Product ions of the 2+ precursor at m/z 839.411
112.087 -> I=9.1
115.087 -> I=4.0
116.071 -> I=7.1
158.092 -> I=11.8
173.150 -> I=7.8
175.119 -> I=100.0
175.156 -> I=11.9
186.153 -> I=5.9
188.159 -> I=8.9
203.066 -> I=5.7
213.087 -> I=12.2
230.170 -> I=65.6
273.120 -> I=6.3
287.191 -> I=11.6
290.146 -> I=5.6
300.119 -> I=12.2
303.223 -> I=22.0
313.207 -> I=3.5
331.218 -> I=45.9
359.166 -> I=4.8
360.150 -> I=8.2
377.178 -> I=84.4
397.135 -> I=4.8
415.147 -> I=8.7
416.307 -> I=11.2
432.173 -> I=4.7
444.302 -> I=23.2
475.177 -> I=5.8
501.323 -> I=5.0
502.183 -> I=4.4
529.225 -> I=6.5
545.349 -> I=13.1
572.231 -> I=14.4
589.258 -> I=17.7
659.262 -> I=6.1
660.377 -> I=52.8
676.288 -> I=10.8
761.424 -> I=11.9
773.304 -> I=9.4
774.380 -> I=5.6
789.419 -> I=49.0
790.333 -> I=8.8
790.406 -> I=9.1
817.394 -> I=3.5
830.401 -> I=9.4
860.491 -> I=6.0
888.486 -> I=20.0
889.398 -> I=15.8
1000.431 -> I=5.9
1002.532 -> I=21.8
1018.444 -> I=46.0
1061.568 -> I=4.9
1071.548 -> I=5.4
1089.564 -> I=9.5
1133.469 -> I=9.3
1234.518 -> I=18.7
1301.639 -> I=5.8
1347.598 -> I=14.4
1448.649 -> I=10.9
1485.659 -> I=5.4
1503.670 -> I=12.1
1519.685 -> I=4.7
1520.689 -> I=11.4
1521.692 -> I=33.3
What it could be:
#1 [TMT6plex]-TLTDEVNSPDSDR (prob. 99%)
Formula: C65[13C]4H113N18[15N]O29
Monoisotopic mass: 1676.8056 Da
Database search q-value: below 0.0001
Source protein: SWI/SNF complex subunit SMARCC2 (SMARCC2, Q8TAQ2)
Position in protein: 276-288
Measured neutral mass: 1676.807 Da
Order taken from the database: P9-D10
Assignments: 175.12 y1 | 377.18 y3 | 230.17 whole tag | 660.38 b4 | 789.42 b5 | 1018.44 y9 | 331.22 b1 | 444.30 b2 | 303.22 a1 | 1002.53 b7 | 888.49 b6 | 1234.52 y11 | 589.26 y5 | 889.40 y8 | 572.23 y5-NH3 | 1347.60 y12 | 545.35 b3 | 213.09 internal PD | 300.12 internal SPD | 761.42 a5 | 158.09 y1-NH3 | 416.31 a2 | 676.29 y6 | 1089.56 b8 | 830.40 p-H2O^2 | 773.30 y7-NH3 | 1133.47 y10 | 112.09 immonium R-NH3 | 790.33 y7 | 415.15 internal PDSD | 360.15 y3-NH3 | 273.12 y2-NH3 | 659.26 y6-NH3 | 860.49 a6 | 1000.43 y9-H2O | 1301.64 b10 | 475.18 y4-NH3 | 203.07 internal DS | 290.15 y2 | 1071.55 b8-H2O | 1061.57 a8 | 359.17 y3-H2O

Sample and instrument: Organism(s): Homo sapiens. The protease used was trypsin. Instrument: LTQ Orbitrap, HCD.